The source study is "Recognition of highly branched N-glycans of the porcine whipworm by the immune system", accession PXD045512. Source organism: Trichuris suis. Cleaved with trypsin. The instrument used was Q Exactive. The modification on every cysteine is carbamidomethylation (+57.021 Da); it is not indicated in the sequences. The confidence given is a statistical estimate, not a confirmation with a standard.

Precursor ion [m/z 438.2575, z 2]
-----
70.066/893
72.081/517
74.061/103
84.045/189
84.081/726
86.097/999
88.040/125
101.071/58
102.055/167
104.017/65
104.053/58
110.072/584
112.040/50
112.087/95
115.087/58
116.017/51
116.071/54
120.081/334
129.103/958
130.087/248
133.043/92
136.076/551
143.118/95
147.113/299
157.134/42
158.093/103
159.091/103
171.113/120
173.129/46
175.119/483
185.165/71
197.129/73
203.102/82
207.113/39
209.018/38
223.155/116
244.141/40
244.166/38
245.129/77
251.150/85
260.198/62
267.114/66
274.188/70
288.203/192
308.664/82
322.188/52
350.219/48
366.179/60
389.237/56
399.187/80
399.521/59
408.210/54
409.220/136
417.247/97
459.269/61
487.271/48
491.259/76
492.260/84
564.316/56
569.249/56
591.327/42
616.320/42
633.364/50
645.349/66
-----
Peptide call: HLVHELK - low, 50%
What each peak is:
72.081 → immonium V
84.045 → immonium E-H2O
84.081 → immonium K-NH3
86.097 → immonium L/I
102.055 → immonium E
110.072 → immonium H
129.103 → y1-H2O
130.087 → y1-NH3
147.113 → y1
223.155 → a2
244.141 → b4²⁺
251.150 → b2
260.198 → y2
308.664 → b5²⁺
350.219 → b3
366.179 → VHE internal
389.237 → y3
616.320 → b5